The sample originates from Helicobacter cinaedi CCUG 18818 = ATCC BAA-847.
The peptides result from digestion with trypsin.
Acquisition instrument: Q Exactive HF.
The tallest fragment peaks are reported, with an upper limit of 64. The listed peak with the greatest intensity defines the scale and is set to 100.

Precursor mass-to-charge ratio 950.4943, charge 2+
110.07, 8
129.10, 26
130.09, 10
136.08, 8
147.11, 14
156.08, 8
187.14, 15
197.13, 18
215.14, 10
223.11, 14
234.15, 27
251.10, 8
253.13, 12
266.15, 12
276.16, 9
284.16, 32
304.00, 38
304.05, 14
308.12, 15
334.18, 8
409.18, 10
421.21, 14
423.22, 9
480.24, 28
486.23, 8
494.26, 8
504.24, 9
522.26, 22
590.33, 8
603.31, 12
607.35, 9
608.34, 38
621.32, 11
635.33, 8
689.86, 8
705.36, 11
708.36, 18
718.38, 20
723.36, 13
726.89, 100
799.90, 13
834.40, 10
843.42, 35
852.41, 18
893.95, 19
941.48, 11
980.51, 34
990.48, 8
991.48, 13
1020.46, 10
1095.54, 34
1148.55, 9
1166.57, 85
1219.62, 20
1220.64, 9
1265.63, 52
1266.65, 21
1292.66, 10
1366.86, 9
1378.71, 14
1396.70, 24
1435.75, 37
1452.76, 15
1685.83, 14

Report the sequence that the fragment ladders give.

The precursor has m/z 950.4943 and charge 2+, which gives a neutral mass of 1898.974 Da.

The y ladder begins at 19.018 (water plus a proton) and is read from the C-terminus:
y1 147.11: +128.09 = K
y2 276.16: +129.05 = E
y3 423.22: +147.06 = F
y4 480.24: +57.02 = G
y5 608.34: +128.10 = K
y6 723.36: +115.02 = D
y7 852.41: +129.05 = E
y8 980.51: +128.10 = K
y9 1095.54: +115.03 = D
y10 1166.57: +71.03 = A
y11 1265.63: +99.06 = V
y12 1378.71: +113.08 = L/I
y? 1685.83: +307.12 = unidentified residues
Between the last y ion and the whole peptide (MH+): 214.15 = a gap consistent with L/I + T

The b series is read from the N-terminus and starts from a proton (1.007):
b2 215.14: +214.13 = a gap consistent with L/I + T
b? 522.26: +307.12 = unidentified residues
b? 635.33: +113.07 = L/I

Sequence with mass gaps: [214.13][307.12]LVADKEDKGFEK. Each L may be isoleucine.

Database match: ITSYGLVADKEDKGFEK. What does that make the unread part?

214.13: IT, 214.132 by calculation
307.12: SYG, 307.117 by calculation
Its calculated mass is 1898.963 Da, and the precursor gives 1898.974.

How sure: almost certain, 99%
Annotation: 1166.57 [y10], 1265.63 [y11], 608.34 [y5], 1435.75 [y13], 843.42 [y15(2+)], 980.51 [y8], 1095.54 [y9], 284.16 [b3-H2O], 480.24 [y4], 129.10 [y1-H2O], 522.26 [b5], 718.38 [y13(2+)], 893.95 [y16(2+)], 852.41 [y7], 197.13 [b2-H2O], 308.12 [SYG internal], 187.14 [a2], 1685.83 [y15], 147.11 [y1], 1378.71 [y12], 223.11 [SY-CO internal], 421.21 [SYGL internal], 799.90 [y14(2+)], 723.36 [y6], 705.36 [y6-H2O], 941.48 [precursor-H2O(2+)], 215.14 [b2], 834.40 [y7-H2O], 1292.66 [b12], 130.09 [y1-NH3], 607.35 [a6], 504.24 [b5-H2O], 276.16 [y2], 1148.55 [y10-H2O], 423.22 [y3], 494.26 [a5], 635.33 [b6], 334.18 [YGL internal], 136.08 [imm Y], 590.33 [y5-H2O], 689.86 [y12(2+)], 251.10 [SY internal]